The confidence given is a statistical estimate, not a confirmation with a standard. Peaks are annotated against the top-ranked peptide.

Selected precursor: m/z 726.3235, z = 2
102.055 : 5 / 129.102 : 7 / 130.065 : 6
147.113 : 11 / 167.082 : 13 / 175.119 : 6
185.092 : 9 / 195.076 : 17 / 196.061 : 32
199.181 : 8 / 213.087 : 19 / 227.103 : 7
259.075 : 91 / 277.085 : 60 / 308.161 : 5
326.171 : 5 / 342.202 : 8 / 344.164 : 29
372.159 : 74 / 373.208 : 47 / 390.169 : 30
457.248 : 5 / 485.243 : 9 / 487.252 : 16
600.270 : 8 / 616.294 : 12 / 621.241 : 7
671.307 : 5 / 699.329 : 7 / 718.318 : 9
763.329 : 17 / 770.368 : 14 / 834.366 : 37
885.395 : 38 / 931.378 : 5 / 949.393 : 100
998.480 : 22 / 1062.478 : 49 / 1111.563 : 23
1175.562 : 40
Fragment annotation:
147.113 → y1
373.208 → y3
487.252 → y4
616.294 → y5
763.329 → y6
834.366 → y7
949.393 → y8
1062.478 → y9
1175.562 → y10
277.085 → b2
390.169 → b3
129.102 → y1-H2O
699.329 → y6-CH4SO
770.368 → y7-CH4SO
885.395 → y8-CH4SO
931.378 → y8-H2O
998.480 → y9-CH4SO
1111.563 → y10-CH4SO
213.087 → b2-CH4SO
259.075 → b2-H2O
326.171 → b3-CH4SO
372.159 → b3-H2O
485.243 → b4-H2O
600.270 → b5-H2O
671.307 → b6-H2O
102.055 → a1
227.103 → internal-PE
342.202 → internal-LLD
Call: EM[Oxidation]LLDAM[Oxidation]ENPEK
Certainty: secure
PTMs: oxidation on M2 and oxidation on M7
Formula: C59H98N14O24S2
Precursor error: +0.3 ppm
Bond coverage: 9 of 11
Order taken from the database: E1-M2, P10-E11

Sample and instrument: Enzyme used for proteolysis: trypsin. Instrument: Orbitrap Exploris 480 (fragmentation by HCD).